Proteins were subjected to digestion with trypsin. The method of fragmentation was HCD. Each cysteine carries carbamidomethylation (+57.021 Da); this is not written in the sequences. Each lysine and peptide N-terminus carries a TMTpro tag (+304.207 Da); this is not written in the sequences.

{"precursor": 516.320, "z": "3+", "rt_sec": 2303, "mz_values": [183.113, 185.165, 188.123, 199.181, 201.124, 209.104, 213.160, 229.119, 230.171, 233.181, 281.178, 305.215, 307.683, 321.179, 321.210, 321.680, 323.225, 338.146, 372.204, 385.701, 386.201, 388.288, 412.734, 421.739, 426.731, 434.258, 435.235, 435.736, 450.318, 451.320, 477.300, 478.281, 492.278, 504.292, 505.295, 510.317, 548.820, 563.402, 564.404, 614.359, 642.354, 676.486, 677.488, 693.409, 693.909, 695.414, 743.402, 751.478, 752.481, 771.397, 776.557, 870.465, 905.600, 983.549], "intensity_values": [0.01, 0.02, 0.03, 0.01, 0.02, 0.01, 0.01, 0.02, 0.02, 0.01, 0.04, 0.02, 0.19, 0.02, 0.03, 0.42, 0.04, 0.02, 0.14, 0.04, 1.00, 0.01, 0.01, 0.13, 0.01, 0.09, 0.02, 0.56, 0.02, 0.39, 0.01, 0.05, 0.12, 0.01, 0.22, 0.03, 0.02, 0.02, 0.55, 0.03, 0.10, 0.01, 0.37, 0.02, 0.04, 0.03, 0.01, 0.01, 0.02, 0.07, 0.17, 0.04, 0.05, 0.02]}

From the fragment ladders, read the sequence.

The uncharged mass of the precursor at m/z 516.320 (3+) is 1545.938 Da.

y ions read from the C-terminal end; the starting point is water plus a proton (19.018):
y1 451.320: +432.302 = K(+304.21)
y2 564.404: +113.084 = L/I
y3 677.488: +113.084 = L/I
y4 776.557: +99.069 = V
y5 905.600: +129.043 = E
Remaining mass between the last y ion and MH+: 641.35 = a gap of unknown composition

b-ion series, N-terminus onward, starting at 1.007 (a proton):
b1 434.258: +433.251 = E with the terminal +304.21
b2 505.295: +71.037 = A
b3 642.354: +137.059 = H
b4 771.397: +129.043 = E
b5 870.465: +99.068 = V
b6 983.549: +113.084 = L/I
Last b ion to whole peptide (MH+, less water): 545.39 = a gap that could be K(+304.21) + L/I

The matching peptide is EAHEVILK; 1545.938 Da is its calculated mass. The ladders do not distinguish L from I.

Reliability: firm
Assigned peaks: b4^2+ = 386.201 | b5^2+ = 435.736 | y2 = 564.404 | b3^2+ = 321.680 | y1 = 451.320 | y3 = 677.488 | b2 = 505.295 | y4 = 776.557 | b6^2+ = 492.278 | b3 = 642.354 | b1 = 434.258 | b4 = 771.397 | y5 = 905.600 | b5 = 870.465 | precursor-18^3+ = 510.317 | a3 = 614.359 | int. EV-28 = 201.124 | tag ion = 305.215 | int. VI-28 = 185.165 | int. EV = 229.119 | b6 = 983.549 | b7^2+ = 548.820 | int. AHE = 338.146 | int. AH = 209.104 | a2 = 477.300 | b5-18^2+ = 426.731 | int. VI = 213.160 | a4 = 743.402